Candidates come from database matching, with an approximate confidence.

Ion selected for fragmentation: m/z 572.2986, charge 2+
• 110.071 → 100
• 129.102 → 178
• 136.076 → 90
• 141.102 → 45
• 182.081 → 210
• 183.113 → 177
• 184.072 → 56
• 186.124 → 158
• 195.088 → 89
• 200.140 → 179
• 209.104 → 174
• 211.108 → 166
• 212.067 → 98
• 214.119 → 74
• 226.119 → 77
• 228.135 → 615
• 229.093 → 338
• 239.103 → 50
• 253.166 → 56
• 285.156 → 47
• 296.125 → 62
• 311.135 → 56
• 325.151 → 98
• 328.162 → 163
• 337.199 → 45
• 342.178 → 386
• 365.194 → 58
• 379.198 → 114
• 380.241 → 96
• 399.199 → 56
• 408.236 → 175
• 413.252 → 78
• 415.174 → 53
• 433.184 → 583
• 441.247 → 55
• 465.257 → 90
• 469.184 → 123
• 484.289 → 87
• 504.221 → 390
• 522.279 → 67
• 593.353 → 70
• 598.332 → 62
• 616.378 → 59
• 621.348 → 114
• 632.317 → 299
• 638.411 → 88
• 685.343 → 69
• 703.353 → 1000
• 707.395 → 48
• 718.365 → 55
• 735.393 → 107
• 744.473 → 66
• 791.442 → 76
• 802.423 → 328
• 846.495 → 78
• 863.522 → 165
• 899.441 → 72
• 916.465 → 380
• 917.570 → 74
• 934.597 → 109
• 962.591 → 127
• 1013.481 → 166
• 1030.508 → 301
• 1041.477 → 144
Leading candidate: INNVAKAHGGY [0.99]
PTMs: none | Precursor error: -0.5 ppm | Cleavages seen: 10 of 10 | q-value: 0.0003 | Protein match: ATP synthase subunit beta, mitochondrial (atp-2, P46561) | Location: 229-239 | Observed mass: 1142.583 Da
Interpreted peaks: y1 +Y = 182.081, y2 +G = 239.103, y3 +G = 296.125, y4 +H = 433.184, y5 +A = 504.221, y6 +K = 632.317, y7 +A = 703.353, y8 +V = 802.423, y9 +N = 916.465, y10 +N = 1030.508, b2 +IN = 228.135, b3 +N = 342.178, b4 +V = 441.247, y4-H2O = 415.174, y9-NH3 = 899.441, y10-NH3 = 1013.481, b2-NH3 = 211.108, b3-NH3 = 325.151, a2 = 200.140, a4 = 413.252, internal-NV-CO = 186.124, internal-HG = 195.088, internal-AH = 209.104, internal-NV = 214.119, internal-NN = 229.093, internal-NVA = 285.156, internal-NNV = 328.162, internal-KAH = 337.199, internal-NNVA = 399.199, internal-AKAH = 408.236, Imm-H = 110.071, Imm-Y = 136.076

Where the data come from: This one is from Caenorhabditis elegans. Conditions of this sample: strain: syp-4::ha(ie29); gfp::cosa-1(meIs8); genotype: HA-tagged SYP-4, GFP-tagged COSA-1; material: meiotic nuclei from germline; time: young adult (48 hours after L1); medium: peptone-enriched nematode growth medium with E. coli OP50; treatment: bait: anti-HA antibody (SYP-4::HA); extract: anti-HA immunoprecipitation, in-gel digestion. Cleavage enzyme: chymotrypsin.